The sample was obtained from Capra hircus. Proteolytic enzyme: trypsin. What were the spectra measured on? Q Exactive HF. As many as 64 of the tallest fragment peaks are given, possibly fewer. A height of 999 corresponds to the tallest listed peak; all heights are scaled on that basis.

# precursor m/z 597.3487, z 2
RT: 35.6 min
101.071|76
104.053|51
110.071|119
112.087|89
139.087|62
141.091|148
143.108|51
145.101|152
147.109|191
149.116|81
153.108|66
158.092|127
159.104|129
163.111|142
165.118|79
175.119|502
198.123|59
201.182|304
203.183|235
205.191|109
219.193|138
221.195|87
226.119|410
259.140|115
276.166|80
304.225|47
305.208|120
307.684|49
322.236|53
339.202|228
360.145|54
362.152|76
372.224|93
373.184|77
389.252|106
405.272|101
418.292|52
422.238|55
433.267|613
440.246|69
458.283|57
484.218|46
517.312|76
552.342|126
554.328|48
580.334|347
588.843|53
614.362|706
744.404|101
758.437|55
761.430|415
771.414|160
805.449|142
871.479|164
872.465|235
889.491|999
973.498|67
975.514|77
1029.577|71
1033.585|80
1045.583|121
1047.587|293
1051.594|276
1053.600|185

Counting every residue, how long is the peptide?
It has 7 residues.

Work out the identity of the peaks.
immonium Q = 101.071; immonium R-NH3 = 112.087; y1-NH3 = 158.092; y1 = 175.119; y2-NH3 = 259.140; y2 = 276.166; y5 2+ = 307.684; PQL internal = 339.202; y3-NH3 = 372.224; FPQ internal = 373.184; y3 = 389.252; a1 = 405.272; b1 = 433.267; y4 = 517.312; a2 = 552.342; b2 = 580.334; precursor-NH3 2+ = 588.843; y5 = 614.362; y6-NH3 = 744.404; y6 = 761.430; b4 = 805.449

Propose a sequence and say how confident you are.
[iTRAQ8plex]-QFPQLTR - 99%

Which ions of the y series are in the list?
y1, y2, y3, y4, y5 and y6.